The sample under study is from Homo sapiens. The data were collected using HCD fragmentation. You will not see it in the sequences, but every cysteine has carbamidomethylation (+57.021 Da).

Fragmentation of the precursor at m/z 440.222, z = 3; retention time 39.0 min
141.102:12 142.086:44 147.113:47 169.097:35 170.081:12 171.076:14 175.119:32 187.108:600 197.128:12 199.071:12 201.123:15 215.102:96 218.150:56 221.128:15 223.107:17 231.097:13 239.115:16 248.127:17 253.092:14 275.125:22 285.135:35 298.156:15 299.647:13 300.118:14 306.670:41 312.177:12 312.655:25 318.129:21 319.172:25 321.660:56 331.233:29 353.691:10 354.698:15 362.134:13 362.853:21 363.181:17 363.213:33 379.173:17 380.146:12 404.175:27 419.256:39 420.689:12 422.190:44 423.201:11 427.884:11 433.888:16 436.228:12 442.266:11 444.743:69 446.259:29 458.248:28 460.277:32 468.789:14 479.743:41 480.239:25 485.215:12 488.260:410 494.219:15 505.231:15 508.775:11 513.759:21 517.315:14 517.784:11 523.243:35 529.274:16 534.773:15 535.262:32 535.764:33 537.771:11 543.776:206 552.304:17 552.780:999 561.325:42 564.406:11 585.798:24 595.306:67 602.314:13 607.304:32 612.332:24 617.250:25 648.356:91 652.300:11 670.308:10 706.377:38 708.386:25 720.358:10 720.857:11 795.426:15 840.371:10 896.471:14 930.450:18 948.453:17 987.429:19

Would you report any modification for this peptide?
No, there is none to report.

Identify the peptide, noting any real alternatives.
DVESYIHRSGR [very high]

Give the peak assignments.
y1+: 175.119
a2+: 187.108
b2+: 215.102
y5-NH3++: 298.156
y5++: 306.670
y3+: 319.172
y6-NH3++: 354.698
int(ESY-H2O): 362.134
y6++: 363.213
int(ESY): 380.146
y7-NH3++: 436.228
y7++: 444.743
y4-NH3+: 458.248
y8-NH3++: 479.743
y8++: 488.260
y9-H2O++: 543.776
y9++: 552.780
y5-NH3+: 595.306
y10++: 602.314
y5+: 612.332
y6-NH3+: 708.386

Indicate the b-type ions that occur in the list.
b2.

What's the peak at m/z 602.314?
The ion y10++ gives the peak at m/z 602.314; it corresponds to the last 10 residues (VESYIHRSGR), charge 2+.